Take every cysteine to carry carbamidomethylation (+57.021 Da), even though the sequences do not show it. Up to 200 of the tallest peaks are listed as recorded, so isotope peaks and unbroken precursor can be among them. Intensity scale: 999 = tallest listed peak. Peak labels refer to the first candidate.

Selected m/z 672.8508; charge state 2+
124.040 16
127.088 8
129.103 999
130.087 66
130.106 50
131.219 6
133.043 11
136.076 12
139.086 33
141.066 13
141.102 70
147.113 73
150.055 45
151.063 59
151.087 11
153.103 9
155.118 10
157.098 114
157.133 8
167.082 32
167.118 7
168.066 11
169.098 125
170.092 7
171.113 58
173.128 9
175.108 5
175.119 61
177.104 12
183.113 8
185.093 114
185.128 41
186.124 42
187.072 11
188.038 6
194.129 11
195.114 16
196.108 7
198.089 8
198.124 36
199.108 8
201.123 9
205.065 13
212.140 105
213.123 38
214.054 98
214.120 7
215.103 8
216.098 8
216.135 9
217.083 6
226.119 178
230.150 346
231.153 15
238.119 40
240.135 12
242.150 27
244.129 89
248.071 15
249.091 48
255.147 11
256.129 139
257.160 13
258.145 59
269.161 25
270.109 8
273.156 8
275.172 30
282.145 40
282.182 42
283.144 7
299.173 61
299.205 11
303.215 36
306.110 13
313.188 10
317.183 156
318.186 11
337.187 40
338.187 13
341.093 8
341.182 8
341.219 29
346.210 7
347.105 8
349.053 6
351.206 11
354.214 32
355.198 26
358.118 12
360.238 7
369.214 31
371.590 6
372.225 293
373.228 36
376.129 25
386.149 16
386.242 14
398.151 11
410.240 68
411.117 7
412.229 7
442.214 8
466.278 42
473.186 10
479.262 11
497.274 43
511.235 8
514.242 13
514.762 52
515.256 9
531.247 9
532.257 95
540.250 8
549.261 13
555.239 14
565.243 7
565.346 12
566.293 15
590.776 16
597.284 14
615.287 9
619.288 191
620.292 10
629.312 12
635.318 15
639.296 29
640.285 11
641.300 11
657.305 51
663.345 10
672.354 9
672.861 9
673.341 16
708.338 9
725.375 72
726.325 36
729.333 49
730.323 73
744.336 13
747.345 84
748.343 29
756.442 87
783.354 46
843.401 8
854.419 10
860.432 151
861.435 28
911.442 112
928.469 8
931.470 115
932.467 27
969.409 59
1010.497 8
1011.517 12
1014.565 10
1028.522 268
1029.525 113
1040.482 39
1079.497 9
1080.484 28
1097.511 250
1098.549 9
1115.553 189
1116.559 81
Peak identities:
m/z 129.103: y1-H2O
m/z 130.087: y1-NH3
m/z 130.106: y1-H2O+i
m/z 133.043: immonium C(cam)
m/z 147.113: y1
m/z 212.140: b2-H2O
m/z 213.123: b2-NH3
m/z 230.150: b2
m/z 231.153: b2+i
m/z 238.119: SPA-H2O internal
m/z 256.129: SPA internal
m/z 257.160: y2-H2O
m/z 258.145: y2-NH3
m/z 275.172: y2
m/z 282.182: PAL internal
m/z 299.173: b3-H2O
m/z 313.188: KSP internal
m/z 317.183: b3
m/z 318.186: b3+i
m/z 354.214: y3-H2O
m/z 355.198: y3-NH3
m/z 358.118: QSC-H2O internal
m/z 369.214: SPAL internal
m/z 372.225: y3
m/z 373.228: y3+i
m/z 376.129: QSC internal
m/z 386.149: CPQ internal
m/z 410.240: PALQ internal
m/z 473.186: QSCP internal
m/z 497.274: PALQS internal
m/z 514.242: y4-H2O
m/z 514.762: y9^2
m/z 532.257: y4
m/z 619.288: y5
m/z 620.292: y5+i
m/z 657.305: PALQSC internal
m/z 729.333: y6-H2O
m/z 730.323: y6-NH3
m/z 747.345: y6
m/z 748.343: y6+i
m/z 843.401: y7-NH3
m/z 860.432: y7
m/z 861.435: y7+i
m/z 931.470: y8
m/z 932.467: y8+i
m/z 1028.522: y9
m/z 1029.525: y9+i
m/z 1115.553: y10
m/z 1116.559: y10+i
Possible sequences:
1) TKSPALQSCPQK: 0.99
Chemical formula: C56H97N17O19S; Calculated mass: 1343.6867 Da; Precursor error: +0.2 ppm; Bonds covered: 10 of 11; Protein match: Small ribosomal subunit protein uS12 (rpsL, Q73NV5); Protein's organism: Treponema denticola; Measured neutral mass: 1343.687 Da; Order taken from the database: T1-K2
Likely interfering peptide: TM[Oxidation]GEGECVYRK, 2+, precursor 673.30. Ions: b2 249.091, y2 303.215, b3 306.110, y3 466.278, y4 565.346, y5 725.375, y6 854.419, y7 911.442, y8 1040.482, y9 1097.511

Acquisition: organism=Treponema denticola ATCC 35405. Experimental condition: strain: ATCC 35405. Digestion enzyme: trypsin. MS used: Q Exactive.